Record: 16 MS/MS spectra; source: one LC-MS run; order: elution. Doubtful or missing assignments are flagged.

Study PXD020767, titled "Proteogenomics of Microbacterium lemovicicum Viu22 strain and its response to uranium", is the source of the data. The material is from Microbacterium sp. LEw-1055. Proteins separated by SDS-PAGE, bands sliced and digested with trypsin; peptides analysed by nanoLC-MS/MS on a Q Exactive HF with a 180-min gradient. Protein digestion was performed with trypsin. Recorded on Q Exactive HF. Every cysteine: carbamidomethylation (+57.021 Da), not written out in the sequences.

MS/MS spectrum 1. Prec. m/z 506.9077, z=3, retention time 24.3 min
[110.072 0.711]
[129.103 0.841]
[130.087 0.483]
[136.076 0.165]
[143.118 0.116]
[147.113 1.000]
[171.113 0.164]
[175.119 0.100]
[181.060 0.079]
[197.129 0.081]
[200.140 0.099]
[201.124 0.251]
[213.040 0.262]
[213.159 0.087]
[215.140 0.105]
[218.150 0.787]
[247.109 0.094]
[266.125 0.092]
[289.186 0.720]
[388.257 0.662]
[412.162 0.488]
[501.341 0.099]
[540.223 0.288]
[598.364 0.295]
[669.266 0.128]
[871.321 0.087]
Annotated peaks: 147.113 -> y1; 129.103 -> y1-18; 218.150 -> y2; 289.186 -> y3; 110.072 -> H immonium; 388.257 -> y4; 412.162 -> b3-18; 130.087 -> y1-17; 540.223 -> b4-18; 201.124 -> y2-17; 136.076 -> Y immonium; 171.113 -> VA internal; 669.266 -> b5-18; 143.118 -> VA-28 internal; 501.341 -> y5; 200.140 -> y2-18; 266.125 -> HQ internal; 213.159 -> IV internal; 871.321 -> b7-18
Call: EYHQESDEIVAAK (90%)
Formula: C65H99N17O25
Calculated monoisotopic mass: 1517.6998 Da
Bond coverage: 5 of 12
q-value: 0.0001
Observed mass: 1517.701 Da
Residues whose order the peaks leave open: E1-E8

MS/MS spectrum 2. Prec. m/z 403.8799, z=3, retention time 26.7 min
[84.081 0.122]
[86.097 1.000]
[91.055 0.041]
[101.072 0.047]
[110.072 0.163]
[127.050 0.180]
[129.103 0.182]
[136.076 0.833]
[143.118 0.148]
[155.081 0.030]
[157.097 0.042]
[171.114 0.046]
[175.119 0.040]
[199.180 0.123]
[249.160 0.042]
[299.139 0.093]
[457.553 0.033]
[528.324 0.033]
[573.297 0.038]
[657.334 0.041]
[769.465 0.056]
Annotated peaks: 86.097 -> L/I immonium; 136.076 -> Y immonium; 143.118 -> a2; 171.114 -> b2; 175.119 -> y1
Call: LGAAAIDYYPR (60%)
Observed mass: 1208.618 Da

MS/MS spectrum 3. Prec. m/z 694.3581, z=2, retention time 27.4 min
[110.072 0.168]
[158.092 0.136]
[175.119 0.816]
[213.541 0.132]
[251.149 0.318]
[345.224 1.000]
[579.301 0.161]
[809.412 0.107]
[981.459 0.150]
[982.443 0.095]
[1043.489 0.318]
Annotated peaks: 345.224 -> y3; 175.119 -> y1; 251.149 -> b2; 1043.489 -> b9; 110.072 -> H immonium; 579.301 -> b5; 981.459 -> y9; 158.092 -> y1-17; 809.412 -> y7
Call: LHRGDTTFDGLR (90%)
Formula: C59H94N20O19
Calculated monoisotopic mass: 1386.7004 Da
Bond coverage: 5 of 11
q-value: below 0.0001
Observed mass: 1386.702 Da
Residues whose order the peaks leave open: L1-H2, G4-D5, T6-D9, G10-L11

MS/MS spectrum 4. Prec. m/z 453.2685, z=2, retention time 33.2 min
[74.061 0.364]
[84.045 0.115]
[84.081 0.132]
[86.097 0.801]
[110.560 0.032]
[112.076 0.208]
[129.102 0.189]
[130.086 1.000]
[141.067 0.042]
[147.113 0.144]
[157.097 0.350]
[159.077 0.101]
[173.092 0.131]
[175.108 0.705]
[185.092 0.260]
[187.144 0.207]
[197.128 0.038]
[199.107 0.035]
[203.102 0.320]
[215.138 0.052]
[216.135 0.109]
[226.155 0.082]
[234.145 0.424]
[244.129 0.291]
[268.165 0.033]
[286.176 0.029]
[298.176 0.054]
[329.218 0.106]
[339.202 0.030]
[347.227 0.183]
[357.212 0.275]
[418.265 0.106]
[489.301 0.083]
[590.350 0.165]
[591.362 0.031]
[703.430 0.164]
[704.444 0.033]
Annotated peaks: 130.086 -> y1-17; 86.097 -> L/I immonium; 175.108 -> a2; 234.145 -> y2; 74.061 -> a1; 203.102 -> b2; 244.129 -> TAA internal; 357.212 -> LTAA internal; 185.092 -> b2-18; 187.144 -> TL-28 internal; 129.102 -> y1-18; 347.227 -> y3; 590.350 -> y6; 703.430 -> y7; 147.113 -> y1; 84.081 -> K-17 immonium; 173.092 -> TA internal; 216.135 -> y2-18; 329.218 -> y3-18; 418.265 -> y4; 489.301 -> y5; 298.176 -> b3-18; 215.138 -> TL internal; 197.128 -> TL-18 internal; 268.165 -> LTA-18 internal; 286.176 -> LTA internal
Call: TTLTAAISK (99%)
Formula: C39H72N10O14
Calculated monoisotopic mass: 904.5229 Da
Bond coverage: 7 of 8
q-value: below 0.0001
Protein: Elongation factor Tu (tuf, A0A147F023)
Protein positions: 26-34
Observed mass: 904.522 Da
Residues whose order the peaks leave open: none

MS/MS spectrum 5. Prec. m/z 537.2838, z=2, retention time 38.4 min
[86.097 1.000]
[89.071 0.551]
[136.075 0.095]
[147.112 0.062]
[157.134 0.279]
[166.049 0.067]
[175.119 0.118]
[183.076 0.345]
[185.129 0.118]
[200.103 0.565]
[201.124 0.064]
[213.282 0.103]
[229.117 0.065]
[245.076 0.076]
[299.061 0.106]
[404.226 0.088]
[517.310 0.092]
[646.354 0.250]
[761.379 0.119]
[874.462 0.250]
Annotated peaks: 86.097 -> L/I immonium; 200.103 -> b2; 183.076 -> b2-17; 646.354 -> y6; 874.462 -> y8; 761.379 -> y7; 175.119 -> y1; 517.310 -> y5; 404.226 -> y4; 245.076 -> DE internal; 229.117 -> LD internal; 201.124 -> LD-28 internal
Call: AQLDELGATR (99%)
Formula: C44H76N14O17
Calculated monoisotopic mass: 1072.5513 Da
Bond coverage: 6 of 9
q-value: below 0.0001
Observed mass: 1072.553 Da
Residues whose order the peaks leave open: A1-Q2, G7-T9

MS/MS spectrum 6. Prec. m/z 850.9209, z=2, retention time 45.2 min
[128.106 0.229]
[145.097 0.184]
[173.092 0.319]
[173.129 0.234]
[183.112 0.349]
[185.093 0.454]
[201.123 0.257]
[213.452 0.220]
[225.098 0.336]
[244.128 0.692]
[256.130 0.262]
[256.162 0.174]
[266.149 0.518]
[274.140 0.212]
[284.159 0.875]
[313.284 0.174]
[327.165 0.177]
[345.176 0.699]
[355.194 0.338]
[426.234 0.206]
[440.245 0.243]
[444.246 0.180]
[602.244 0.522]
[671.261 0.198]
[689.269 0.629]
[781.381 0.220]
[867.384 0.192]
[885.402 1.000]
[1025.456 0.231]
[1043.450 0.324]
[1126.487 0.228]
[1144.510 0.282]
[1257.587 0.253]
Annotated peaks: 885.402 -> y8; 284.159 -> b3-18; 345.176 -> TTAA internal; 244.128 -> TAA internal; 689.269 -> y6; 602.244 -> y5; 183.112 -> b2-18; 355.194 -> b4-18; 225.098 -> SH internal; 1043.450 -> y10; 173.092 -> TA internal; 1144.510 -> y11; 256.130 -> GTP internal; 201.123 -> b2; 1257.587 -> y12; 173.129 -> a2; 1025.456 -> y10-18; 1126.487 -> y11-18; 274.140 -> TTA internal; 426.234 -> b5-18; 671.261 -> y6-18; 867.384 -> y8-18; 145.097 -> TA-28 internal; 444.246 -> b5
Call: VTTAALTGTPVSHTTED (90%)
Formula: C71H117N19O29
Calculated monoisotopic mass: 1699.8265 Da
Bond coverage: 7 of 16
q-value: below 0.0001
Observed mass: 1699.827 Da
Residues whose order the peaks leave open: V1-T2, T3-A5, G8-T9, P10-V11, H13-D17

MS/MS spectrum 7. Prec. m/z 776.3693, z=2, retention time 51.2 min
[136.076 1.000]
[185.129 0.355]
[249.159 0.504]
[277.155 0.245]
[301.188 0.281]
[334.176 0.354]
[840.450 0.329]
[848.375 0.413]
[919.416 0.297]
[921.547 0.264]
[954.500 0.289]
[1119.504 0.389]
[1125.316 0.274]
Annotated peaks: 136.076 -> Y immonium; 249.159 -> a2; 848.375 -> y8; 1119.504 -> y11; 334.176 -> b3; 919.416 -> y9; 277.155 -> b2
Call: LYGVEAAGDGVDTER (90%)
Formula: C65H102N18O26
Calculated monoisotopic mass: 1550.7213 Da
Bond coverage: 5 of 14
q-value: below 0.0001
Observed mass: 1550.724 Da
Residues whose order the peaks leave open: L1-Y2, E5-A6, G8-R15

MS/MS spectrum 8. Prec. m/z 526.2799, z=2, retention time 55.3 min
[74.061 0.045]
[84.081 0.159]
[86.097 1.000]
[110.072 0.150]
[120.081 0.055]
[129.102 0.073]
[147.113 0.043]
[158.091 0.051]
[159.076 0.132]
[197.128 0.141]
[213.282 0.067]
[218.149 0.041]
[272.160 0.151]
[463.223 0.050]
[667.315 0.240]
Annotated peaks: 86.097 -> L/I immonium; 667.315 -> y7; 272.160 -> b3; 159.076 -> b2; 120.081 -> F immonium; 158.091 -> y1-17; 463.223 -> y5; 74.061 -> a1
Call: TGLIGFGSSGR (90%)
Formula: C45H74N14O15
Calculated monoisotopic mass: 1050.5458 Da
Bond coverage: 4 of 10
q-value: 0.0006
Observed mass: 1050.545 Da
Residues whose order the peaks leave open: T1-G2, G5-F6, G7-R11

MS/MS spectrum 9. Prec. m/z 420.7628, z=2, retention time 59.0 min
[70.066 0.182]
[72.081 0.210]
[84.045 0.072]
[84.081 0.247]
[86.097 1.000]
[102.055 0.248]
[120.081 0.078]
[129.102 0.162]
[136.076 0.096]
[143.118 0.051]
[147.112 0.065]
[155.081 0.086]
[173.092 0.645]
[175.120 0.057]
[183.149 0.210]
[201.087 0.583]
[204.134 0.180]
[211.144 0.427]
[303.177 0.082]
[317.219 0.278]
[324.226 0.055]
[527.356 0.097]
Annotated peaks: 86.097 -> L/I immonium; 173.092 -> a2; 201.087 -> b2; 211.144 -> LP internal; 317.219 -> y3; 102.055 -> E immonium; 84.081 -> K-17 immonium; 183.149 -> LP-28 internal; 70.066 -> P immonium; 204.134 -> y2; 129.102 -> y1-18; 527.356 -> y5; 84.045 -> E-18 immonium; 147.112 -> y1; 324.226 -> LPL internal
Call: AELPLIGK (99%)
Formula: C39H69N9O11
Calculated monoisotopic mass: 839.5117 Da
Bond coverage: 5 of 7
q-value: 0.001
Observed mass: 839.511 Da
Residues whose order the peaks leave open: A1-E2, P4-L5

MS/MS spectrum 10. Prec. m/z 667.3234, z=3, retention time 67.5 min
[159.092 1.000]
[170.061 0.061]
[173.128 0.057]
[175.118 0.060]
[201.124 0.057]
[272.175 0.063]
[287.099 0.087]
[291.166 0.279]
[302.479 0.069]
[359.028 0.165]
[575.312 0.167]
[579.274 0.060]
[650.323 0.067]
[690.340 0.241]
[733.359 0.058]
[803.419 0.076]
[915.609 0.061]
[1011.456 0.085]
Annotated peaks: 159.092 -> W immonium; 291.166 -> y3; 690.340 -> y7; 575.312 -> y6; 287.099 -> DGN internal; 1011.456 -> b10; 803.419 -> y8; 650.323 -> b7; 733.359 -> b8-18
Call: AIAHEGATMEWIDGNIGSK (90%)
Formula: C86H134N24O29S
Calculated monoisotopic mass: 1998.9469 Da
Bond coverage: 6 of 18
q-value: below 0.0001
Observed mass: 1998.948 Da
Residues whose order the peaks leave open: A1-A7, T8-E10, G14-I16, G17-K19

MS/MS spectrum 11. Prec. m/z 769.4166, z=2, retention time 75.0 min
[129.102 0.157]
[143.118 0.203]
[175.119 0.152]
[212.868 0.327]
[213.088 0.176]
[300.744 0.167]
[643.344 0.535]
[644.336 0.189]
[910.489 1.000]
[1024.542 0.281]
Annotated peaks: 910.489 -> y8; 643.344 -> y5; 1024.542 -> y9; 143.118 -> a2; 175.119 -> y1
Call: GLTELNPAVPEELR (90%)
Formula: C67H112N18O23
Calculated monoisotopic mass: 1536.8148 Da
Bond coverage: 4 of 13
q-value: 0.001
Observed mass: 1536.819 Da
Residues whose order the peaks leave open: G1-L5, P7-V9, P10-L13

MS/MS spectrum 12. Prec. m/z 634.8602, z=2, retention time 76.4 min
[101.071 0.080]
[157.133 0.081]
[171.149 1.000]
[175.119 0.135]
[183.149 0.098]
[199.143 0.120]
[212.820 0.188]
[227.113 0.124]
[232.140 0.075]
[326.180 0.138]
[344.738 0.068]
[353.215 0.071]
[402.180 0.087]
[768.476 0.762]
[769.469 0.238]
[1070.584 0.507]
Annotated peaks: 171.149 -> a2; 768.476 -> y8; 1070.584 -> y12; 175.119 -> y1; 199.143 -> b2; 232.140 -> y2
Call: VVGGGMPLAALAGR (90%)
Formula: C55H97N17O15S
Calculated monoisotopic mass: 1267.7071 Da
Bond coverage: 4 of 13
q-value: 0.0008
Observed mass: 1267.706 Da
Residues whose order the peaks leave open: G3-M6, P7-A12

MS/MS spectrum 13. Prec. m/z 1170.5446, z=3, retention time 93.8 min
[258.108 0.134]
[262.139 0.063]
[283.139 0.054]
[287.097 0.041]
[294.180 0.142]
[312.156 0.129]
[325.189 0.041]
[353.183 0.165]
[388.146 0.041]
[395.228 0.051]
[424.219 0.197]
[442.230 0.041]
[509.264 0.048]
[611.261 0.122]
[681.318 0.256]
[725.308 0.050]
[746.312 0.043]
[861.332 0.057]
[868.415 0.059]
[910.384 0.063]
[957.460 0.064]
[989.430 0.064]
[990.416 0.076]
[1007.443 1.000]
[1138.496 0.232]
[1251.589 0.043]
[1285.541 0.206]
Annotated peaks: 1007.443 -> y9; 1138.496 -> y10; 1285.541 -> y11; 424.219 -> b4-18; 353.183 -> b3-18; 294.180 -> PPV internal; 258.108 -> b2; 312.156 -> PVD internal; 611.261 -> y5; 990.416 -> y9-17; 989.430 -> y9-18; 262.139 -> y2; 910.384 -> y8; 868.415 -> b9-18; 283.139 -> PGQ internal; 395.228 -> PPVT internal; 725.308 -> y6; 1251.589 -> b13-17; 287.097 -> NGD internal; 388.146 -> TNGD internal; 442.230 -> b4
Call: EQIAASANTPVDAPPVTNGDYIFMPGQNGYEDK (90%)
Formula: C153H229N39O54S
Calculated monoisotopic mass: 3508.6093 Da
Bond coverage: 9 of 32
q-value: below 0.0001
Observed mass: 3508.612 Da
Residues whose order the peaks leave open: E1-Q2, I3-A4, A5-I22, G26-Q27, G29-E31, D32-K33

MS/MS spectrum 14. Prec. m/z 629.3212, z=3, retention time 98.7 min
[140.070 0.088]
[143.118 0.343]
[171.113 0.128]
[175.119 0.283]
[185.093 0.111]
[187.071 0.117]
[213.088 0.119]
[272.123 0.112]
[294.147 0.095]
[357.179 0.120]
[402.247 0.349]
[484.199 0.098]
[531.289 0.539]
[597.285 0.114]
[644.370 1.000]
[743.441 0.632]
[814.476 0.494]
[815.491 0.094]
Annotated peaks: 644.370 -> y5; 743.441 -> y6; 531.289 -> y4; 814.476 -> y7; 402.247 -> y3; 143.118 -> GL-28 internal; 175.119 -> y1; 171.113 -> GL internal; 357.179 -> LEN internal; 213.088 -> b2-18; 187.071 -> AD internal; 597.285 -> b6-18; 272.123 -> VDG internal; 484.199 -> b5-18
Call: ETVDGLADGDVAVLENLR (90%)
Formula: C79H132N22O31
Calculated monoisotopic mass: 1884.9429 Da
Bond coverage: 6 of 17
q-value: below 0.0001
Observed mass: 1884.942 Da
Residues whose order the peaks leave open: E1-V11, N16-L17

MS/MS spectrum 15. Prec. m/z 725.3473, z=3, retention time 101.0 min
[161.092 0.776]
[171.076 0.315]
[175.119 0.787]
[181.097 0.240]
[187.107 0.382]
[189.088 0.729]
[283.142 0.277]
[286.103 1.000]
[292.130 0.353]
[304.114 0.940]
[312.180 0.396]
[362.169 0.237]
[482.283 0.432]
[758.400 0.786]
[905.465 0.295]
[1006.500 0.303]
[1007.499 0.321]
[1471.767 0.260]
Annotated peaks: 286.103 -> b3-18; 304.114 -> b3; 175.119 -> y1; 758.400 -> y6; 161.092 -> a2; 189.088 -> b2; 482.283 -> y4; 312.180 -> y2; 292.130 -> YQ internal; 1007.499 -> y8 iso1; 171.076 -> b2-18; 1006.500 -> y8; 905.465 -> y7; 362.169 -> DVF internal
Call: TSDVFYQAQQTFFEAVHR (90%)
Formula: C99H140N26O30
Calculated monoisotopic mass: 2173.0229 Da
Bond coverage: 8 of 17
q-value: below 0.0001
Observed mass: 2173.020 Da
Residues whose order the peaks leave open: T1-S2, V4-Q10, F13-E14, A15-V16

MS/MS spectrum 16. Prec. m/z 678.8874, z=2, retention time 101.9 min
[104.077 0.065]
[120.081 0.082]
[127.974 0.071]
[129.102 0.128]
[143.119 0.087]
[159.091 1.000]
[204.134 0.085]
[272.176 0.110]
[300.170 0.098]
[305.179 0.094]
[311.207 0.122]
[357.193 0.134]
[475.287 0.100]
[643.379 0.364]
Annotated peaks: 159.091 -> W immonium; 643.379 -> y7; 357.193 -> b3; 129.102 -> y1-18; 272.176 -> WL-28 internal; 475.287 -> y5; 300.170 -> WL internal; 305.179 -> y3; 143.119 -> a2; 204.134 -> y2
Call: AVWLMIPAGITGK (90%)
Formula: C64H105N15O15S
Calculated monoisotopic mass: 1355.7635 Da
Bond coverage: 5 of 12
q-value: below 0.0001
Observed mass: 1355.760 Da
Residues whose order the peaks leave open: A1-W3, L4-I6, P7-A8, G9-I10, G12-K13